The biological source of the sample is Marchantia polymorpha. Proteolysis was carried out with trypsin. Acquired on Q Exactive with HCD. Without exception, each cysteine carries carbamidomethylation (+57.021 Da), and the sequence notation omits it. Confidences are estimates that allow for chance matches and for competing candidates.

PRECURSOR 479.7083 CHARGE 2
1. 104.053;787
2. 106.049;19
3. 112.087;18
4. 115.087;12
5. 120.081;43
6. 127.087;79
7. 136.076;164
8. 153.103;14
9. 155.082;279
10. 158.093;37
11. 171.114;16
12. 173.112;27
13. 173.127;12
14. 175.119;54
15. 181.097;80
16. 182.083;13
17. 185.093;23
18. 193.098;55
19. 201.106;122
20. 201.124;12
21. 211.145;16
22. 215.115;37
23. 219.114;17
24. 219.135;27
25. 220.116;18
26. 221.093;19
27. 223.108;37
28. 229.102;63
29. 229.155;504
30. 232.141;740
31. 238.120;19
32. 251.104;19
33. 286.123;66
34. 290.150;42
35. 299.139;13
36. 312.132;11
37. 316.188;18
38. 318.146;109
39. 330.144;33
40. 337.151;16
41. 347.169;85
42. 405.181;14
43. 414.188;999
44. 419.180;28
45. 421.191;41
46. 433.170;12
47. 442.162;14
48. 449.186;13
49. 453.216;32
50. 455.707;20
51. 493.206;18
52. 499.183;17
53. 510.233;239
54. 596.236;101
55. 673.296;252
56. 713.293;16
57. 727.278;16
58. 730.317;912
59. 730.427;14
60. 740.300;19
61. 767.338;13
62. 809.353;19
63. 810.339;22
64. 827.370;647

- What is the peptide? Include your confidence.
  MPGYYDGR, 99%

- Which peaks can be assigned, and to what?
  y1 175.12 | y2 232.14 | y3 347.17 | y4 510.23 | y5 673.30 | y5(2+) 337.15 | y6 730.32 | y7 827.37 | y7(2+) 414.19 | b2 229.10 | b3 286.12 | b4 449.19 | b6 727.28 | y1-NH3 158.09 | y2-NH3 215.12 | y3-NH3 330.14 | y4-NH3 493.21 | y6-NH3 713.29 | y7-H2O 809.35 | y7-NH3 810.34 | y7-H2O(2+) 405.18 | a2 201.11 | a4 421.19 | internal-PG-CO 127.09 | internal-PG 155.08 | internal-GY-CO 193.10 | internal-GY 221.09 | internal-PGY 318.15 | internal-YYD 442.16 | internal-GYYD 499.18 | internal-PGYYD 596.24 | imm(M) 104.05 | imm(R-NH3) 112.09 | imm(Y) 136.08

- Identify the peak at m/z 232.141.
  The signal at m/z 232.141 corresponds to y2, namely the last 2 residues (GR), charge 1+.

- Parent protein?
  Ribulose bisphosphate carboxylase small subunit, chloroplastic (RBCS, A0A176VMB3), residues 118 to 125 (shared; other genes: 3).

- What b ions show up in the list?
  b2, b3, b4 and b6.